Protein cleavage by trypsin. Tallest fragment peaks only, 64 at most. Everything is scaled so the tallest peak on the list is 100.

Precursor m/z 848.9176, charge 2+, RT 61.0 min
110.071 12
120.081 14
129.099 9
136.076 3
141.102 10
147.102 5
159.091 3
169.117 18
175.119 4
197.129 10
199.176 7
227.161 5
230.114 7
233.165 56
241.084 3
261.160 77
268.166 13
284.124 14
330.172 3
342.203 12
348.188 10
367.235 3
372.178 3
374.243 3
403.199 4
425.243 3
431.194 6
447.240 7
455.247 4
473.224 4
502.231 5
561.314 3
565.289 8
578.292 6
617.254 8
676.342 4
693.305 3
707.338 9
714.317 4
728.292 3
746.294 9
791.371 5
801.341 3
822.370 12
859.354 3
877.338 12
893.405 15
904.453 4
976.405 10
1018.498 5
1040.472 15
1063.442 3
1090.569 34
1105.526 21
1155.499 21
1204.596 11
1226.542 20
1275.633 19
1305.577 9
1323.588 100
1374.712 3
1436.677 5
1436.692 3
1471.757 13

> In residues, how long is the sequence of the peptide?
The peptide has 15 residues.

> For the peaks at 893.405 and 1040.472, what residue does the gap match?
The gap amounts to 147.067; the matching residue is phenylalanine (F) at residue mass 147.068.

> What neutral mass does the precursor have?
Taking the proton mass 1.00728 off the m/z and then multiplying by 2 gives 1695.821 Da.

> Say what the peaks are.
ion	m/z
y3	348.188
y5	578.292
y6	707.338
y7	822.370
y8	893.405
y9	1040.472
y10	1155.499
y11	1226.542
y12	1323.588
b2	261.160
b3	374.243
b13	1436.677
y3-H2O	330.172
y12-H2O	1305.577
a2	233.165
int(PAD)	284.124
int(PADF)	431.194
int(PADFA)	502.231
int(PADFAD)	617.254
imm. F	120.081

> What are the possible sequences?
IFIPADFADEMVSNK
Probability: 0.99
Could also be: none

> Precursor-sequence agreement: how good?
By calculation the m/z is 848.9162, which means an error of +1.7 ppm.

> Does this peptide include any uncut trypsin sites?
None present.

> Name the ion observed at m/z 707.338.
It is y6 at m/z 707.338: the last 6 residues (EMVSNK), charge 1+.